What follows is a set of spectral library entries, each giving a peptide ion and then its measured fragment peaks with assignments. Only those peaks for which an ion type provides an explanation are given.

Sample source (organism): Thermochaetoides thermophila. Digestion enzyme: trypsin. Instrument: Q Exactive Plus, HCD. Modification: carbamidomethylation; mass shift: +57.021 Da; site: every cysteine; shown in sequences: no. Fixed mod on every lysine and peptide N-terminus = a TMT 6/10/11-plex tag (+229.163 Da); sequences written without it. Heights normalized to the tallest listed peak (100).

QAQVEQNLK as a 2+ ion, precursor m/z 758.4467
230.169	99	tag ion
330.233	20	a1
358.227	81	b1
376.275	65	y1
401.269	9	a2
429.264	48	b2
489.359	23	y2
529.329	13	a3
557.322	72	b3
603.402	29	y3
628.397	13	a4
656.391	40	b4
713.444	5	y4-H2O
714.435	10	y4-NH3
731.460	44	y4
749.440	32	p-H2O++
749.935	100	p-NH3++
785.434	60	b5
842.489	8	y5-H2O
860.502	61	y5
885.502	8	a6
913.492	29	b6
959.569	45	y6
1027.534	45	b7
1070.601	9	y7-NH3
1087.627	35	y7
1112.622	5	a8
1140.621	29	b8
1158.664	89	y8
Posterior probability: 0.99

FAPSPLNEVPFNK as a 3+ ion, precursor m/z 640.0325
120.081	4	immonium F
183.149	2	internal PL-CO
211.144	3	internal PL
216.097	2	internal NE-CO
217.133	8	internal PF-CO
226.082	6	internal NE-H2O
230.170	14	tag ion
244.092	9	internal NE
245.128	3	internal PF
325.186	12	internal PLN
359.210	2	y4-NH3++
367.722	14	y4++
376.275	14	y1
377.237	3	b1
420.280	1	a2
448.275	13	b2
454.228	5	internal PLNE
473.290	2	y2-NH3
490.317	19	y2
545.327	1	b3
604.364	4	a4
614.349	18	b4-H2O
632.359	46	b4
637.386	17	y3
638.314	1	internal PSPLNE
716.423	1	y4-H2O
717.414	3	y4-NH3
734.439	100	y4
814.501	5	a6
833.506	3	y5
842.496	21	b6
956.537	8	b7
1057.586	4	a8
1085.581	19	b8
1156.654	2	a9
1184.648	5	b9
Posterior probability: 0.99

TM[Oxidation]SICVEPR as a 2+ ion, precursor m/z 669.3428
158.092	1	y1-NH3
175.118	4	y1
230.169	12	tag ion
255.144	7	y2-NH3
272.171	33	y2
303.222	3	a1
331.217	3	b1
501.287	1	b3-CH4SO
614.367	4	b4-CH4SO
637.341	100	p-CH4SO++
678.366	2	b4
773.403	2	y6
774.401	6	b5-CH4SO
838.399	2	b5
873.469	4	b6-CH4SO
937.471	2	b6
943.462	3	y8-CH4SO
1002.510	18	b7-CH4SO
1066.508	7	b7
Posterior probability: 0.99

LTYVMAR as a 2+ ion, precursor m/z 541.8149
104.053	16	immonium M
112.087	10	immonium R-NH3
136.075	17	immonium Y
158.092	19	y1-NH3
175.119	84	y1
229.129	20	y2-NH3
230.170	100	tag ion
315.258	22	a1
343.253	27	b1
360.169	15	y3-NH3
444.301	20	b2
532.809	11	p-H2O++
607.365	60	b3
639.324	15	y5
678.440	9	a4
706.433	95	b4
740.375	57	y6
837.473	66	b5
908.512	28	b6
Posterior probability: 0.99

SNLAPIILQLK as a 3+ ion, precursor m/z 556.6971
183.149	10	internal PI-CO
199.180	4	internal II-CO
211.144	10	internal PI
214.155	1	internal LQ-CO
227.175	2	internal II
230.170	7	tag ion
242.149	8	internal LQ
324.227	6	internal PII
355.233	2	internal ILQ
376.275	56	y1
431.244	8	b2
437.311	1	internal PIIL
489.359	59	y2
516.333	6	a3
544.328	29	b3
565.369	1	internal PIILQ
587.371	4	a4
599.408	4	y3-H2O
600.390	17	y3-NH3
615.365	100	b4
617.417	53	y3
712.418	7	b5
713.480	3	y4-NH3
730.501	34	y4
797.508	9	a6
825.502	81	b6
843.585	11	y5
910.590	4	a7
938.586	32	b7
956.670	2	y6
1051.669	6	b8
1053.726	2	y7
Posterior probability: 0.99